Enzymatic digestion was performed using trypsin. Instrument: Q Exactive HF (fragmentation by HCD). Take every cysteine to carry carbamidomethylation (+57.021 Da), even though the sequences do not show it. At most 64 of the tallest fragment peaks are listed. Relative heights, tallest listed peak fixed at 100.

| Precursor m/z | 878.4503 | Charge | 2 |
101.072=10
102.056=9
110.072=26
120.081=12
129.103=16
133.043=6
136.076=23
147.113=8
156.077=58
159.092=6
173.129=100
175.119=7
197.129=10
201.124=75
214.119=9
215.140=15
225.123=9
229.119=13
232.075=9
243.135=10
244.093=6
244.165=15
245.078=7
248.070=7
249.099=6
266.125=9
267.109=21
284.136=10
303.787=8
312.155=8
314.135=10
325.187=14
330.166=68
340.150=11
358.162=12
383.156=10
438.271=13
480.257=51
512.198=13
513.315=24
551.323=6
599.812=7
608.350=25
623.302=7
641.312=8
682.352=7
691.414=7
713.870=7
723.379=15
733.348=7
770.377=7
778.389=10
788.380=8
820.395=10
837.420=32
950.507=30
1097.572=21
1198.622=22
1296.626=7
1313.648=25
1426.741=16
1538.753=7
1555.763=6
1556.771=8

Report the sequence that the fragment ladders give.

Precursor m/z 878.4503, charge 2+, neutral mass 1754.886 Da.

y series, C-terminal residue first, counted from water plus a proton (19.018):
y1 156.077: +137.059 = H
y2 284.136: +128.059 = Q
y4 480.257: +196.121 = a gap that may be P + V (this step gives no order)
y5 608.350: +128.093 = K
y6 723.379: +115.029 = D
y7 837.420: +114.041 = N
y8 950.507: +113.087 = L/I
y9 1097.572: +147.065 = F
y10 1198.622: +101.050 = T
y11 1313.648: +115.026 = D
y12 1426.741: +113.093 = L/I
Mass difference, last y ion to MH+: 329.15 = a gap (residues unknown)

b series from the N-terminal end, starting value H+ (1.007):
b2 201.124: +200.117 = a gap that may be L/I + S, or T + V (this step gives no order)
b3 330.166: +129.042 = E

Sequence with mass gaps: (200.117 Da)ELDTFLNDK(196.121 Da)QH. L is written for L/I.

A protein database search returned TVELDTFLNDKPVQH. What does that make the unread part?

200.117 Da is TV, whose residues add up to 200.116.
196.121 Da is PV, whose residues add up to 196.121.
Total: 1754.884 Da calculated, 1754.886 Da from the precursor.

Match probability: 99%
Peak labels:
y1 +H	156.077
y2 +Q	284.136
y4 +PV	480.257
y5 +K	608.350
y6 +D	723.379
y7 +N	837.420
y8 +L	950.507
y9 +F	1097.572
y10 +T	1198.622
y10++	599.812
y11 +D	1313.648
y12 +L	1426.741
y12++	713.870
y13 +E	1555.763
y13++	778.389
b2 +TV	201.124
b3 +E	330.166
y2-H2O	266.125
y2-NH3	267.109
y7-NH3	820.395
y11-NH3	1296.626
y13-NH3	1538.753
b3-H2O	312.155
b6-H2O	641.312
b7-H2O	788.380
a2	173.129
internal PV	197.129
internal EL-CO	215.140
internal EL-H2O	225.123
internal VE	229.119
internal EL	243.135
internal PVQ	325.187
internal ELD-H2O	340.150
internal ELD	358.162
imm Q	101.072
imm E	102.056
imm H	110.072
imm F	120.081
y13 isotope	1556.771